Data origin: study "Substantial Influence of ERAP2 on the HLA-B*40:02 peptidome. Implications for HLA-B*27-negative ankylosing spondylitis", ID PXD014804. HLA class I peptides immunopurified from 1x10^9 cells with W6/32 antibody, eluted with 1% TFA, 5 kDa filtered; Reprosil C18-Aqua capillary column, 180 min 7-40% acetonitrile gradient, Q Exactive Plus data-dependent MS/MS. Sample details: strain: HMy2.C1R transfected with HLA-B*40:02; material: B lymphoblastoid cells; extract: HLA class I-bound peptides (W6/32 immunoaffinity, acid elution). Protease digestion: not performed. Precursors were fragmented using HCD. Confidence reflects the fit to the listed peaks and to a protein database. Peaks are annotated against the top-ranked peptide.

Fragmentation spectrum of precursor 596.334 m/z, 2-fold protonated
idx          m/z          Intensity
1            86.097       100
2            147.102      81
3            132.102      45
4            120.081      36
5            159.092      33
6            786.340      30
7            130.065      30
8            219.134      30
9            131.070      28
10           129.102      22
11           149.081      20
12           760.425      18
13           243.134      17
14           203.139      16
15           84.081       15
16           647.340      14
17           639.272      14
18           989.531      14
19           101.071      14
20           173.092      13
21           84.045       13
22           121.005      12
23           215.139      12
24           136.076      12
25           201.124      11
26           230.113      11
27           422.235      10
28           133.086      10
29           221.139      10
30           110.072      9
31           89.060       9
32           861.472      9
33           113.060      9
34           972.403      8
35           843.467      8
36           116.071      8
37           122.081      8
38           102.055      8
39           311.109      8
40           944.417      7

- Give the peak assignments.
  132.102: y(1) +L
203.139: y(2) +A
647.340: b(5)
760.425: b(6) +L
861.472: b(7) +T
989.531: b(8) +Q
843.467: b(7)-H2O
422.235: b(7)-H2O++
84.045: immonium E-H2O
84.081: immonium K-NH3
86.097: immonium L/I
101.071: immonium Q
102.055: immonium E
120.081: immonium F

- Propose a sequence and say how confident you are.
  KELEFLTQAL, probability 0.99